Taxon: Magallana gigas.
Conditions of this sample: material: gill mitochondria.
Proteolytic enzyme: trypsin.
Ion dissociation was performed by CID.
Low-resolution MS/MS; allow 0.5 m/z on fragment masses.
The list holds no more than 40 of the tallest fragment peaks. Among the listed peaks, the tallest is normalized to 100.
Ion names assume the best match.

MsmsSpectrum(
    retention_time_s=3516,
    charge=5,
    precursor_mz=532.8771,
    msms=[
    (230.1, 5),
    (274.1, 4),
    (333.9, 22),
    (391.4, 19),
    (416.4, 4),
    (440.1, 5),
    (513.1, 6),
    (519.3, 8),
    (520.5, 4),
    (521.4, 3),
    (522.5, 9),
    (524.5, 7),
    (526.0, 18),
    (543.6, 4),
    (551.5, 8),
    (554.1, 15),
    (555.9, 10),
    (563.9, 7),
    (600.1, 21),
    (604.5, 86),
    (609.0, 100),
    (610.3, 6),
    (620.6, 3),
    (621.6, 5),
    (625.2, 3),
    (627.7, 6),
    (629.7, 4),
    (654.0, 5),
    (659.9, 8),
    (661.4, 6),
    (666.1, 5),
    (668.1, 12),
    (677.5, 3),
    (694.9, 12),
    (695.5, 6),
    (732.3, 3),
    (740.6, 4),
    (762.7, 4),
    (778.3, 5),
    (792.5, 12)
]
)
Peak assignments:
519.3,y4
333.9,y5^2
391.4,y6^2
554.1,y9^2
668.1,y11^2
526.0,y13^3
694.9,y17^3
230.1,b2
600.1,b10^2
Peptide matches:
* TKPDHTYEIIKDLPIDDFSREK (0.99)
PTMs: none
Molecular formula: C119H186N30O39
Monoisotopic mass: 2659.3493 Da
Order not shown by the fragments: T1-K2, P3-H5, T6-I9, D12-L13, P14-D16, S19-K22